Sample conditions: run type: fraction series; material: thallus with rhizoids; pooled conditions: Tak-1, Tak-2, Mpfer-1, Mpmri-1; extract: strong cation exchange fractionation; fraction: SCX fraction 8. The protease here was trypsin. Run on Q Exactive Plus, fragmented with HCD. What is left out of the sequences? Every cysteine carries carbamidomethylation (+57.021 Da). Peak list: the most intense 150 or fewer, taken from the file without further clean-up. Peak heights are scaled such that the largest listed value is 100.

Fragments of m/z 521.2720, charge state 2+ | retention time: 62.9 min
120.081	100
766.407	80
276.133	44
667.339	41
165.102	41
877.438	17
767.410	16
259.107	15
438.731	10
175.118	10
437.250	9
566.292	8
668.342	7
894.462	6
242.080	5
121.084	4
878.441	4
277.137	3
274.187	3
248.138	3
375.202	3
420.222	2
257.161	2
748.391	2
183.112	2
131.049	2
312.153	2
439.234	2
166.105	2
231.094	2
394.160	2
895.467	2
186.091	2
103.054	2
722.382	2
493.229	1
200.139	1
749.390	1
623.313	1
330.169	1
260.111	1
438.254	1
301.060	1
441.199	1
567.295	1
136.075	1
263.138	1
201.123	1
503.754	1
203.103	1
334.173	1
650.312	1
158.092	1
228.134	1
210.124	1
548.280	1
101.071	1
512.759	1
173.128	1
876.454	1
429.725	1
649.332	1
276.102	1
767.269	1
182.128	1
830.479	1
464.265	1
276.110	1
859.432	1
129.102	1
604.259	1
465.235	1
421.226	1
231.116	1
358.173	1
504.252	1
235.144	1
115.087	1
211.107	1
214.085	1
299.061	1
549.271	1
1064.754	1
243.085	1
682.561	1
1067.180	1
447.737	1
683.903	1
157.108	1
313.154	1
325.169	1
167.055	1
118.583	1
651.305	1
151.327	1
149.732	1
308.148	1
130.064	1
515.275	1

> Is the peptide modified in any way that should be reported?
Negative.

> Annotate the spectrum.
y1 at 175.118, y2 at 274.187, y3 at 437.250, y4 at 566.292, y5 at 667.339, y5^2+ at 334.173, y6 at 766.407, y7 at 894.462, y7^2+ at 447.737, b2 at 276.133, b3 at 375.202, y1-H2O at 157.108, y1-NH3 at 158.092, y2-NH3 at 257.161, y3-NH3 at 420.222, y4-H2O at 548.280, y4-NH3 at 549.271, y5-H2O at 649.332, y5-NH3 at 650.312, y5-H2O^2+ at 325.169, y6-H2O at 748.391, y7-H2O at 876.454, y7-NH3 at 877.438, y7-H2O^2+ at 438.731, b2-NH3 at 259.107, b3-NH3 at 358.173, a2 at 248.138, precursor-NH3^2+ at 512.759, int VT-CO at 173.128, int VT-H2O at 183.112, int QV-CO at 200.139, int VT at 201.123, int QV at 228.134, int YV-CO at 235.144, int YV at 263.138, int TEY at 394.160, int VTEY at 493.229, Imm-Q at 101.071, Imm-F at 120.081, Imm-Y at 136.075, Imm-F iso1 at 121.084, b2-NH3 iso1 at 260.111, b2 iso1 at 277.137, y3-NH3 iso1 at 421.226, y3 iso1 at 438.254, y7-H2O^2+ iso1 at 439.234, y4 iso1 at 567.295, y5 iso1 at 668.342, y6-H2O iso1 at 749.390, y6 iso1 at 767.410, y7-NH3 iso1 at 878.441, y7 iso1 at 895.467

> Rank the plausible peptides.
1. FQVTEYVR (confidence 99%)

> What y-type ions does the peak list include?
y1, y2, y3, y4, y5, y6 and y7.

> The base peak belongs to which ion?
At m/z 120.081 the ion is Imm-F, which denotes the immonium ion of phenylalanine.

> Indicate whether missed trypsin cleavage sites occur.
No site was missed.